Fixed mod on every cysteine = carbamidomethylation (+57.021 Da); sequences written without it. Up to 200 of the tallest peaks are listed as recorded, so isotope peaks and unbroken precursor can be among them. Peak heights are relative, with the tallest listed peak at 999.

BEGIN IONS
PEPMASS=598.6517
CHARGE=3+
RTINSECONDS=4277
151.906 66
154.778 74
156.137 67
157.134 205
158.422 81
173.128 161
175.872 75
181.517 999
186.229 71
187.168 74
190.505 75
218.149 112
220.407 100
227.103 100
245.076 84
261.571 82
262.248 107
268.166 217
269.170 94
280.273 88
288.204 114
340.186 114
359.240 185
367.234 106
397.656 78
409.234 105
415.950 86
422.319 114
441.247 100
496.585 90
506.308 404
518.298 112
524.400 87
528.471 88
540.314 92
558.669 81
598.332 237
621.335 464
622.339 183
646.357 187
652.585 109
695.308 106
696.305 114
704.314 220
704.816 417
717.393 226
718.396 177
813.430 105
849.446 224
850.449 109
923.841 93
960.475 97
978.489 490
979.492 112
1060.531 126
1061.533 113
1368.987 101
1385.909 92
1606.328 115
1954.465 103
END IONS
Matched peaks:
288.204	y2
359.240	y3
506.308	y4
621.335	y5
849.446	y7
978.489	y8
518.298	b4
646.357	b5
717.393	b6
1060.531	b9
960.475	y8-H2O
622.339	y5 13C
718.396	b6 13C
850.449	y7 13C
979.492	y8 13C
1061.533	b9 13C
Likeliest peptide: KEFIQAVEDLDFALR
Probability: 99%
Modified residues: none | Elemental formula: C82H128N20O25 | Calculated mass: 1792.9359 Da | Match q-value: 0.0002 | Protein match: Oxygen-evolving enhancer protein 3, chloroplastic (PSBQ, P12852) | Organism: Chlamydomonas reinhardtii | Residues whose order the peaks leave open: K1-I4, L14-R15

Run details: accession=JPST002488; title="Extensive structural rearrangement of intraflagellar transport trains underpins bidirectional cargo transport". Biological source: Chlamydomonas reinhardtii. Sample conditions: strain: CC-4422 (dhc1b-3, mt+); genotype: dhc1b-3 temperature-sensitive dynein-2 heavy chain mutant; material: cilia; treatment: 34 °C for 10 hours, in situ DSSO cross-linking; medium: Tris-acetate-phosphate (TAP); extract: DSSO cross-linked peptides, size exclusion chromatography fraction; fraction: SEC C4. The digest was prepared with trypsin. Acquisition instrument: Orbitrap Eclipse.